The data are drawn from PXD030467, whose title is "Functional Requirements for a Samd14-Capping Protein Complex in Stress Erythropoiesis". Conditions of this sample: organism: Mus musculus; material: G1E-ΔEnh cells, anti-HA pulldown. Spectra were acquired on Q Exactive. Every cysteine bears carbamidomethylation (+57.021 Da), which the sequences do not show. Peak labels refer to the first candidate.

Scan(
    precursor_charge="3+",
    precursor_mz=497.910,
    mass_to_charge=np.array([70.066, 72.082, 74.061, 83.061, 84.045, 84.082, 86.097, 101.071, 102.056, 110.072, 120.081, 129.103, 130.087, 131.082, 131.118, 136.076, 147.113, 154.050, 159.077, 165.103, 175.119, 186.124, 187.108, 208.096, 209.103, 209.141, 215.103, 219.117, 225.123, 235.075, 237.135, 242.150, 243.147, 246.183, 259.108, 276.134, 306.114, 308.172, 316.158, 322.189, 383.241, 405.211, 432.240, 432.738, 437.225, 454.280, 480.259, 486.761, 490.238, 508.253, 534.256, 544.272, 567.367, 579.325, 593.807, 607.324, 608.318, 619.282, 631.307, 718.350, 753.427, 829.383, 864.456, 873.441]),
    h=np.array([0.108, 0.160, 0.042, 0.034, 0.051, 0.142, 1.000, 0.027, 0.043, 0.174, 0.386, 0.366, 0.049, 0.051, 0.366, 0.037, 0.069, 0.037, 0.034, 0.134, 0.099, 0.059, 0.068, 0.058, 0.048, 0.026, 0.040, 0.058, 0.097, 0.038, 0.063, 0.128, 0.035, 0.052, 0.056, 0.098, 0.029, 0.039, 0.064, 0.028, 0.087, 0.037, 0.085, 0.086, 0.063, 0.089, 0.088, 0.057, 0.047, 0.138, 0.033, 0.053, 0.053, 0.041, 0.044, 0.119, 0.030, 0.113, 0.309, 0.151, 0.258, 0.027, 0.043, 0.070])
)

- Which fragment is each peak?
  175.119 (y1), 405.211 (y3), 534.256 (y4), 631.307 (y5), 316.158 (y5^2), 873.441 (y8), 437.225 (y8^2), 486.761 (y9^2), 593.807 (y11^2), 159.077 (b2), 306.114 (b3), 619.282 (b6), 131.082 (a2), 243.147 (internal-GGK), 70.066 (imm(P)), 72.082 (imm(V)), 74.061 (imm(T)), 84.045 (imm(E-H2O)), 84.082 (imm(K-NH3)), 102.056 (imm(E))

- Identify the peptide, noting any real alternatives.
  - ASM[+15.9949]VDVGGKPETER, probability 99%